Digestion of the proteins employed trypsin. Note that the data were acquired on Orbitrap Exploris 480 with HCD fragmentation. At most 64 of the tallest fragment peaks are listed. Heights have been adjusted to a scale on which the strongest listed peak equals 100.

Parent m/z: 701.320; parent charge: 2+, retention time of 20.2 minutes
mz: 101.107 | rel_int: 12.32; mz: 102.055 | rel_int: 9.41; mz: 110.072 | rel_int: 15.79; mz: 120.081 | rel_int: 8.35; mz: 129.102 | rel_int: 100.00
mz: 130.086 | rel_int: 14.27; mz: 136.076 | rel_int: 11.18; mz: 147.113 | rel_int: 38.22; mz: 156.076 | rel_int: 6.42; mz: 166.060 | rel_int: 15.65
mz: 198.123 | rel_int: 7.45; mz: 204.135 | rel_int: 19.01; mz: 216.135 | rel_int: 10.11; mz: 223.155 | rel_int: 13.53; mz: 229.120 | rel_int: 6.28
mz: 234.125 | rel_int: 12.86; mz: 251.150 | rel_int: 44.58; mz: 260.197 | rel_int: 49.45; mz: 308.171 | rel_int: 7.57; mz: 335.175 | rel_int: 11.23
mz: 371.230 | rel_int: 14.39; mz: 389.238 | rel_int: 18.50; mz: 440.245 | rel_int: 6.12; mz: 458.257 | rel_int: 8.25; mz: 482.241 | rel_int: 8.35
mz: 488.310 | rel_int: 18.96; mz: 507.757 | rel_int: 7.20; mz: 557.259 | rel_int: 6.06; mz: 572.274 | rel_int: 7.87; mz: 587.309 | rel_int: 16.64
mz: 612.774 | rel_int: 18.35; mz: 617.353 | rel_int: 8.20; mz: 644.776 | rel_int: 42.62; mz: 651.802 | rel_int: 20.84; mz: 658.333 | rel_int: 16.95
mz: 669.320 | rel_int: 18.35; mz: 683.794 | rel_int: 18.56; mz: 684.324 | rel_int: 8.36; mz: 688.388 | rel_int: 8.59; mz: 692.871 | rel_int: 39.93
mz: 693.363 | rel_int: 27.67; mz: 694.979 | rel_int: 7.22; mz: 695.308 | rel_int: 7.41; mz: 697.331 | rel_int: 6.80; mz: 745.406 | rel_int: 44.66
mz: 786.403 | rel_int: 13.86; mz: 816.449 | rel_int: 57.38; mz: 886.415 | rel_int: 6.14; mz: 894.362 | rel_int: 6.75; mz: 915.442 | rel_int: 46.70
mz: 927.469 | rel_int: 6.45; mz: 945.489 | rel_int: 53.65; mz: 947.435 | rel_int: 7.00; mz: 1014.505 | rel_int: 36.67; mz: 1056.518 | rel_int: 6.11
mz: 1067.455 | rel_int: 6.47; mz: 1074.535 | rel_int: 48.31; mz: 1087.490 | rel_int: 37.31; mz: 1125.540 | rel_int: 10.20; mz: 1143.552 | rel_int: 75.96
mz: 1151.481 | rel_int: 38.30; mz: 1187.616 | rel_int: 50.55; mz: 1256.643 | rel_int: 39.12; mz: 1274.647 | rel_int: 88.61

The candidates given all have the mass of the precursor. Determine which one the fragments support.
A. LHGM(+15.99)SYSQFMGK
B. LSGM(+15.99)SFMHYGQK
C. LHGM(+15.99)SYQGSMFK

LHGM(+15.99)SYSQFMGK, candidate A.

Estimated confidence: 99%
Peak identities:
* 147.11 = y1+
* 204.14 = y2+
* 335.18 = y3+
* 482.24 = y4+
* 697.33 = y6+
* 947.44 = y8+
* 1151.48 = y10+
* 644.78 = y11++
* 251.15 = b2+
* 308.17 = b3+
* 1067.46 = b9+
* 129.10 = y1-H2O+
* 130.09 = y1-NH3+
* 1087.49 = y10-CH4SO+
* 612.77 = y11-CH4SO++
* 223.16 = a2+
* 669.32 = precursor-CH4SO++
* 101.11 = imm K
* 110.07 = imm H
* 120.08 = imm F
* 136.08 = imm Y
Likely co-fragmented peptide: KSLEEAGAEVELK/2 at m/z 701.87, with b2+ 216.14, y2+ 260.20, y3+ 389.24, b4+ 458.26, y4+ 488.31, y5+ 617.35, y6+ 688.39, y7+ 745.41, b8+ 786.40, y8+ 816.45, b9+ 915.44, y9+ 945.49, b10+ 1014.51, y10+ 1074.54, b11+ 1143.55, y11+ 1187.62, b12+ 1256.64, y12+ 1274.65